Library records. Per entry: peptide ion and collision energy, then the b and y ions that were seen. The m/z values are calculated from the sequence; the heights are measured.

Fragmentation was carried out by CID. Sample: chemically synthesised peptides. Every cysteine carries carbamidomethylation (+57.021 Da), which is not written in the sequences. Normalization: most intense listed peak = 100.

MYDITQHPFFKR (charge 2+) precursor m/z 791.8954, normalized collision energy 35
m/z 295.111, intensità 3 [b2]
m/z 303.214, intensità 4 [y2]
m/z 410.138, intensità 25 [b3]
m/z 416.235, intensità 2 [y6++]
m/z 445.197, intensità 1 [b7++]
m/z 450.282, intensità 5 [y3]
m/z 480.264, intensità 3 [y7++]
m/z 493.724, intensità 6 [b8++]
m/z 523.222, intensità 3 [b4]
m/z 530.788, intensità 5 [y8++]
m/z 567.258, intensità 1 [b9++]
m/z 587.330, intensità 30 [y9++]
m/z 597.351, intensità 6 [y4]
m/z 624.270, intensità 3 [b5]
m/z 644.844, intensità 25 [y10++]
m/z 694.404, intensità 100 [y5]
m/z 726.375, intensità 12 [y11++]
m/z 752.328, intensità 5 [b6]
m/z 831.462, intensità 55 [y6]
m/z 889.387, intensità 33 [b7]
m/z 959.521, intensità 18 [y7]
m/z 986.440, intensità 2 [b8]
m/z 1060.569, intensità 34 [y8]
m/z 1133.508, intensità 4 [b9]
m/z 1173.653, intensità 4 [y9]
m/z 1280.577, intensità 6 [b10]
m/z 1288.680, intensità 4 [y10]
m/z 1408.672, intensità 15 [b11]

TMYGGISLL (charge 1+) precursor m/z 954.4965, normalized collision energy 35
m/z 445.302, intensità 3 [y4]
m/z 502.324, intensità 3 [y5]
m/z 510.202, intensità 7 [b5]
m/z 559.345, intensità 7 [y6]
m/z 623.286, intensità 38 [b6]
m/z 710.318, intensità 38 [b7]
m/z 722.408, intensità 32 [y7]
m/z 823.402, intensità 100 [b8]
m/z 853.449, intensità 3 [y8]

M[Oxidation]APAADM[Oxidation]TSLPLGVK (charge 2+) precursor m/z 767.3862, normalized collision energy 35
m/z 303.203, intensità 2 [y3]
m/z 387.170, intensità 2 [b4]
m/z 458.207, intensità 2 [b5]
m/z 513.340, intensità 19 [y5]
m/z 573.234, intensità 2 [b6]
m/z 626.424, intensità 4 [y6]
m/z 658.350, intensità 100 [y13++]
m/z 713.456, intensità 3 [y7]
m/z 720.269, intensità 2 [b7]
m/z 814.503, intensità 3 [y8]
m/z 821.317, intensità 1 [b8]
m/z 961.539, intensità 4 [y9]
m/z 1021.433, intensità 9 [b10]
m/z 1076.566, intensità 8 [y10]
m/z 1147.603, intensità 7 [y11]
m/z 1231.570, intensità 2 [b12]
m/z 1315.693, intensità 11 [y13]
m/z 1387.660, intensità 2 [b14]

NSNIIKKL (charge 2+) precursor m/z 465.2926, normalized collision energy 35
m/z 132.102, intensità 1 [y1]
m/z 202.082, intensità 29 [b2]
m/z 260.197, intensità 34 [y2]
m/z 307.734, intensità 1 [y5++]
m/z 316.125, intensità 18 [b3]
m/z 364.755, intensità 11 [y6++]
m/z 388.292, intensità 26 [y3]
m/z 399.745, intensità 55 [b7++]
m/z 408.271, intensità 100 [y7++]
m/z 429.209, intensità 39 [b4]
m/z 501.376, intensità 32 [y4]
m/z 542.293, intensità 17 [b5]
m/z 614.460, intensità 16 [y5]
m/z 670.388, intensità 6 [b6]
m/z 728.503, intensità 26 [y6]
m/z 798.483, intensità 27 [b7]
m/z 815.535, intensità 5 [y7]

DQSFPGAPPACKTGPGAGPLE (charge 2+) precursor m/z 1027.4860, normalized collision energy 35
m/z 358.197, intensità 2 [y3]
m/z 415.219, intensità 3 [y4]
m/z 486.256, intensità 1 [y5]
m/z 640.330, intensità 5 [y7]
m/z 676.337, intensità 13 [y14++]
m/z 697.352, intensità 3 [y8]
m/z 703.305, intensità 22 [b7]
m/z 788.893, intensità 84 [y17++]
m/z 798.399, intensità 3 [y9]
m/z 848.891, intensità 2 [b18++]
m/z 862.427, intensità 12 [y18++]
m/z 905.943, intensità 7 [y19++]
m/z 926.494, intensità 3 [y10]
m/z 953.959, intensità 7 [b20++]
m/z 968.447, intensità 3 [b10]
m/z 969.973, intensità 4 [y20++]
m/z 1086.525, intensità 4 [y11]
m/z 1128.478, intensità 2 [b11]
m/z 1157.562, intensità 2 [y12]
m/z 1254.615, intensità 4 [y13]
m/z 1256.573, intensità 2 [b12]
m/z 1351.667, intensità 100 [y14]
m/z 1357.620, intensità 3 [b13]
m/z 1414.642, intensità 4 [b14]
m/z 1422.705, intensità 2 [y15]
m/z 1479.726, intensità 2 [y16]
m/z 1576.779, intensità 12 [y17]
m/z 1639.753, intensità 5 [b17]
m/z 1696.775, intensità 2 [b18]

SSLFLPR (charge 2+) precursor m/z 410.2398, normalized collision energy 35
m/z 175.119, intensità 18 [y1]
m/z 272.172, intensità 22 [y2]
m/z 288.155, intensità 20 [b3]
m/z 323.208, intensità 61 [y5++]
m/z 366.724, intensità 2 [y6++]
m/z 385.256, intensità 49 [y3]
m/z 435.224, intensità 23 [b4]
m/z 532.324, intensità 100 [y4]
m/z 548.308, intensità 13 [b5]
m/z 645.408, intensità 47 [y5]

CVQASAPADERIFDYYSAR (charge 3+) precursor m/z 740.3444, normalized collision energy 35
m/z 260.106, intensità 7 [b2]
m/z 388.165, intensità 9 [b3]
m/z 459.202, intensità 5 [b4]
m/z 546.234, intensità 3 [b5]
m/z 593.269, intensità 1 [b11++]
m/z 595.801, intensità 1 [y9++]
m/z 617.271, intensità 4 [b6]
m/z 659.315, intensità 9 [y5]
m/z 660.323, intensità 21 [y10++]
m/z 714.324, intensità 1 [b7]
m/z 717.836, intensità 3 [y11++]
m/z 723.346, intensità 3 [b13++]
m/z 780.859, intensità 2 [b14++]
m/z 801.881, intensità 38 [y13++]
m/z 837.400, intensità 21 [y14++]
m/z 862.391, intensità 1 [b15++]
m/z 880.916, intensità 45 [y15++]
m/z 900.388, intensità 2 [b9]
m/z 916.434, intensità 56 [y16++]
m/z 921.410, intensità 1 [y7]
m/z 980.463, intensità 100 [y17++]
m/z 1022.957, intensità 1 [b18++]
m/z 1029.998, intensità 1 [y18++]

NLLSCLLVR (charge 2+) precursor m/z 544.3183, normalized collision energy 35
m/z 175.119, intensità 6 [y1]
m/z 228.134, intensità 28 [b2]
m/z 274.187, intensità 38 [y2]
m/z 341.218, intensità 44 [b3]
m/z 387.271, intensità 9 [y3]
m/z 428.250, intensità 8 [b4]
m/z 430.755, intensità 10 [y7++]
m/z 487.297, intensità 6 [y8++]
m/z 500.355, intensità 6 [y4]
m/z 588.281, intensità 1 [b5]
m/z 660.386, intensità 19 [y5]
m/z 701.365, intensità 5 [b6]
m/z 747.418, intensità 100 [y6]
m/z 814.449, intensità 18 [b7]
m/z 860.502, intensità 98 [y7]
m/z 913.518, intensità 6 [b8]

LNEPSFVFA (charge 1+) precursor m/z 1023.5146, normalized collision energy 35
m/z 541.262, intensità 1 [b5]
m/z 667.345, intensità 43 [y6]
m/z 688.330, intensità 13 [b6]
m/z 787.398, intensità 100 [b7]
m/z 796.388, intensità 10 [y7]
m/z 934.467, intensità 59 [b8]

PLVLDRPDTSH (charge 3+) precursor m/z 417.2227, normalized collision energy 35
m/z 156.077, intensità 4 [y1]
m/z 211.144, intensità 12 [b2]
m/z 310.213, intensità 3 [b3]
m/z 344.156, intensità 2 [y3]
m/z 347.716, intensità 1 [b6++]
m/z 356.672, intensità 6 [y6++]
m/z 470.728, intensità 27 [y8++]
m/z 520.262, intensità 100 [y9++]
m/z 538.324, intensità 2 [b5]
m/z 547.796, intensità 1 [b10++]
m/z 556.236, intensità 2 [y5]
m/z 576.804, intensità 17 [y10++]